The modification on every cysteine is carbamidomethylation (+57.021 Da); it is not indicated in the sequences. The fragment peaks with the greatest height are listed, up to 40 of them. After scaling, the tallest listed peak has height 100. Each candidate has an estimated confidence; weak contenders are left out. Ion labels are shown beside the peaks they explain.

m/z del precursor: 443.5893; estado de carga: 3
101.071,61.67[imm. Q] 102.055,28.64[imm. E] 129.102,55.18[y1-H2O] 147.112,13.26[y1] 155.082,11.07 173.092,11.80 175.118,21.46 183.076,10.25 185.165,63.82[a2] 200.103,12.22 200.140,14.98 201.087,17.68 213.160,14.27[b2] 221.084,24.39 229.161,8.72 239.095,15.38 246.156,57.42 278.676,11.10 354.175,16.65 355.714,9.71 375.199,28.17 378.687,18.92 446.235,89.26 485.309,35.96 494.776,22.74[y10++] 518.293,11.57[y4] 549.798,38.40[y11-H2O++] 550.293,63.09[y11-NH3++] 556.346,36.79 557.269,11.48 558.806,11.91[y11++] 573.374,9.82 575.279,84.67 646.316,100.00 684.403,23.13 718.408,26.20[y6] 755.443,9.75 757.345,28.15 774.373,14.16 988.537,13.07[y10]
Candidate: LVQGGGVSLNKEK
Estimated probability: 0.90
Chemical formula: C57H101N17O19 | Calculated mass: 1327.7460 Da | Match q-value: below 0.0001 | Neutral mass: 1327.746 Da
Apparently also in the isolation window: AKATLAQAEAEAR, charge 3, m/z 443.91; its peaks: y1 175.118, b2 200.140, y2 246.156, y3 375.199, y4 446.235, b5 485.309, b6 556.346, y5 575.279, y6 646.316, b7 684.403, b8 755.443, y7 774.373

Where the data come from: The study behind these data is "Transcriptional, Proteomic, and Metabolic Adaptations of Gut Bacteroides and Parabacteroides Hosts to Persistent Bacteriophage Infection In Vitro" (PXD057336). The enzyme used for digestion was trypsin. Instrument and fragmentation method: Orbitrap Exploris 480, HCD.